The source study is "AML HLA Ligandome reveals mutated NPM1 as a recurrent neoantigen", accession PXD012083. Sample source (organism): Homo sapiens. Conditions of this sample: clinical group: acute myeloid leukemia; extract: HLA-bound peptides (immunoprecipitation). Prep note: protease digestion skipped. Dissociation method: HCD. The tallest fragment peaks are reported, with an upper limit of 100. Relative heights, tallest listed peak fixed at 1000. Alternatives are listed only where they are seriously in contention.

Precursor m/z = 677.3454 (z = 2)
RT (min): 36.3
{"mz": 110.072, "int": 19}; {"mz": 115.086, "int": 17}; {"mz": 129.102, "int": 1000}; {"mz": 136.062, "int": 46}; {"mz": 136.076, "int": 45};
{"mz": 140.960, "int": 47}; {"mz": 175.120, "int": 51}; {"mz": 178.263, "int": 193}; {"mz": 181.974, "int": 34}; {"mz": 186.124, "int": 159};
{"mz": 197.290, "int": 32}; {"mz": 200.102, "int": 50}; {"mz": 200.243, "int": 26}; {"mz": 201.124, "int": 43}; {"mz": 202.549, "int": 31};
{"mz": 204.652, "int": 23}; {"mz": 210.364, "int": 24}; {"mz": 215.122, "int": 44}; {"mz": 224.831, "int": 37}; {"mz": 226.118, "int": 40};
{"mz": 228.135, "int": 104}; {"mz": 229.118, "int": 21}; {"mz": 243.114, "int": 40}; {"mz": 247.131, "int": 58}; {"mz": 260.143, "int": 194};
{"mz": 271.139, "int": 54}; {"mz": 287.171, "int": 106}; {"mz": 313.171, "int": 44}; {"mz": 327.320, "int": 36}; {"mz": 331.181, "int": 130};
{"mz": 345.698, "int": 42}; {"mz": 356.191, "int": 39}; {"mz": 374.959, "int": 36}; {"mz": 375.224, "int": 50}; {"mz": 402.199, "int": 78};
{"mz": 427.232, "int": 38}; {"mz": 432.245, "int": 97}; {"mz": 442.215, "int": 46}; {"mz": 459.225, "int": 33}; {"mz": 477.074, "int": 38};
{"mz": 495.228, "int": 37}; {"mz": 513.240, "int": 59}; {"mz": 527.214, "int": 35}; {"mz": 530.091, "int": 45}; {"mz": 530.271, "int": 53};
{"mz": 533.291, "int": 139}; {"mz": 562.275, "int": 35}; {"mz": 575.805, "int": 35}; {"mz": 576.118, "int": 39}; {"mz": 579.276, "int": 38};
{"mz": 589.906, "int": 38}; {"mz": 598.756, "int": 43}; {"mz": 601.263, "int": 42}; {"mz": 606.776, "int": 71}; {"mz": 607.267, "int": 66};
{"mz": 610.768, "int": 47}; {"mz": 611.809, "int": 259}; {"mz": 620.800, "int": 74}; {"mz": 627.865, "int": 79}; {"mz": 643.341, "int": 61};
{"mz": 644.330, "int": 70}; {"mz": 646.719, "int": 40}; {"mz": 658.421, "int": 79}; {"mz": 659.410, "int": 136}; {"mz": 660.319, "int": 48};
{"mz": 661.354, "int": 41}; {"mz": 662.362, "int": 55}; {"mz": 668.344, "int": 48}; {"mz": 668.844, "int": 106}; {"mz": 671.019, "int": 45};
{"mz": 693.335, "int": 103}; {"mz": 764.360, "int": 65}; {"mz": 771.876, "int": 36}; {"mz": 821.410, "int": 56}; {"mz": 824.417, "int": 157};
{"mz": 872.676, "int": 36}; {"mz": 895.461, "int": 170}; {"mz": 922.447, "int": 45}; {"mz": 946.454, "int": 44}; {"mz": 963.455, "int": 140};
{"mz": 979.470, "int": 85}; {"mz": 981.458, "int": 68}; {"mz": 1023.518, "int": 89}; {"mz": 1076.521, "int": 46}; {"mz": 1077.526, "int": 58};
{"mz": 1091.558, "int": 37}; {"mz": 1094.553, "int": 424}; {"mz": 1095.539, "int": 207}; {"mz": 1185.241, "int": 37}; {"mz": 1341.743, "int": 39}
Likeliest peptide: MKAQAYQTGKDI
How sure: 99%
Close rivals: none in contention
Mods: none
Monoisotopic mass: 1352.6758 Da
Precursor error: +0.3 ppm
Share of listed intensity explained: 45%
Bonds covered: 10 of 11
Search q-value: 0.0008
Source protein: Endoplasmin (HSP90B1, P14625)
Protein positions: 662-673
Neutral mass: 1352.676 Da
Order taken from the database: M1-K2
Ions assigned:
m/z 136.076: Y immonium
m/z 186.124: int. GK
m/z 200.102: int. AQ
m/z 229.118: y2-H2O
m/z 243.114: b2-NH3
m/z 247.131: y2
m/z 260.143: b2
m/z 271.139: int. AQA
m/z 287.171: int. TGK
m/z 313.171: b3-H2O
m/z 331.181: b3
m/z 375.224: y3
m/z 402.199: b7-H2O^2
m/z 432.245: y4
m/z 442.215: b4-NH3
m/z 513.240: b5-NH3
m/z 530.271: b5
m/z 533.291: y5
m/z 611.809: b11^2
m/z 643.341: y6-H2O
m/z 644.330: y6-NH3
m/z 661.354: y6
m/z 668.344: prec-H2O^2
m/z 668.844: prec-NH3^2
m/z 693.335: b6
m/z 821.410: b7
m/z 824.417: y7
m/z 895.461: y8
m/z 922.447: b8
m/z 979.470: b9
m/z 1023.518: y9
m/z 1076.521: y10-H2O
m/z 1077.526: y10-NH3
m/z 1094.553: y10